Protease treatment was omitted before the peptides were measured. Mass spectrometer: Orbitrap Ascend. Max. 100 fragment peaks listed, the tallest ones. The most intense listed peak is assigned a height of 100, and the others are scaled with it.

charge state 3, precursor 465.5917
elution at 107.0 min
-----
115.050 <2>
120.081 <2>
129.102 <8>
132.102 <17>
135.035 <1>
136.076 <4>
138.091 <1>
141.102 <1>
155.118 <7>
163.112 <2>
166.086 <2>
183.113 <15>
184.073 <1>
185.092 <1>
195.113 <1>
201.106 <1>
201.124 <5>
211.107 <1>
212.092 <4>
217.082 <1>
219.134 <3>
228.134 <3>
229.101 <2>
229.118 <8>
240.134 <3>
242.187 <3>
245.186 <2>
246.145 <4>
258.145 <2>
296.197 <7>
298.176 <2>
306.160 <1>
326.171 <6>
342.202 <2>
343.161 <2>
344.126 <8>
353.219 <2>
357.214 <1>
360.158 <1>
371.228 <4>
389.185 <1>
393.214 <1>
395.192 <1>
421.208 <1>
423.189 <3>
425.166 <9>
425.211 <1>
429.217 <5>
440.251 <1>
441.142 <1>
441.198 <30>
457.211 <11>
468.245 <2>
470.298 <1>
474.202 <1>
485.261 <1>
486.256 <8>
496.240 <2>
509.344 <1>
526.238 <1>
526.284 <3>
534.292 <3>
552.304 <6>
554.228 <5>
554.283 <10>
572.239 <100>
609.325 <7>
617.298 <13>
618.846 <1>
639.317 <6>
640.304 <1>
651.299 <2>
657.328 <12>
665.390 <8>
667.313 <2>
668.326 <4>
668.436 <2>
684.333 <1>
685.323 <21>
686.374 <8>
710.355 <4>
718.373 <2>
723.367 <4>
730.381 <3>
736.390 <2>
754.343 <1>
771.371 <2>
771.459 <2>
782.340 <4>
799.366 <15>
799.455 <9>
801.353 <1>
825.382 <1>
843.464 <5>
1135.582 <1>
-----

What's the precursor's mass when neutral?
1393.753 Da, the result of (m/z minus 1.00728) times 3.

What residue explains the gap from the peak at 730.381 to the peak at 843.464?
Difference 113.083, in line with leucine or isoleucine (L/I) (residue mass 113.084).

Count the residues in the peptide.
Residue count: 11.

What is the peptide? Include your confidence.
KEIDMLLKEYL
Chance of being right: 0.99

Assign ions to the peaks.
ion	m/z
y1	132.10
imm(Y)	136.08
b2-H2O	240.13
b2	258.15
b3-H2O	353.22
b3	371.23
b4-H2O	468.25
b4	486.26
y4-H2O	534.29
y4	552.30
b5	617.30
y5	665.39
b6	730.38
b7	843.46

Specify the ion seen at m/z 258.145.
The peak at m/z 258.145 is assigned to b2, which represents the first 2 residues (KE), charge 1+.

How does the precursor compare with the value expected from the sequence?
Against the calculated m/z of 465.5915, the error is +0.4 ppm.